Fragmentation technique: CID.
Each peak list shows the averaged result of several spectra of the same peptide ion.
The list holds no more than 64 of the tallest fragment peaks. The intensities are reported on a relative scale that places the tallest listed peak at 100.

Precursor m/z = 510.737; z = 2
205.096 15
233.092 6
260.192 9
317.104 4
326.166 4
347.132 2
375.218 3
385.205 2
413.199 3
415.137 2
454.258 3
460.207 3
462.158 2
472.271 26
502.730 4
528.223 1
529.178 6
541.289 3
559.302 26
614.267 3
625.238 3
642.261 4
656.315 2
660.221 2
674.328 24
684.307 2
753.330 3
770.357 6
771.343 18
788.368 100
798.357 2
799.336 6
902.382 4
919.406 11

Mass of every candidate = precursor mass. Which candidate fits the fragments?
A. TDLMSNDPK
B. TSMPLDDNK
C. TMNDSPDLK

Best fit: C
In terms of matched b and y ions, the counts are 2 for A, 2 for B and 11 for C.

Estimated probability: 0.99
What each peak is: 260.192 y2; 375.218 y3; 472.271 y4; 559.302 y5; 674.328 y6; 788.368 y7; 919.406 y8; 460.207 y8(2+); 233.092 b2; 347.132 b3; 462.158 b4; 454.258 y4-H2O; 541.289 y5-H2O; 656.315 y6-H2O; 770.357 y7-H2O; 771.343 y7-NH3; 902.382 y8-NH3; 205.096 a2; 317.104 NDS internal; 326.166 PDL internal; 413.199 SPDL internal; 415.137 DSPD internal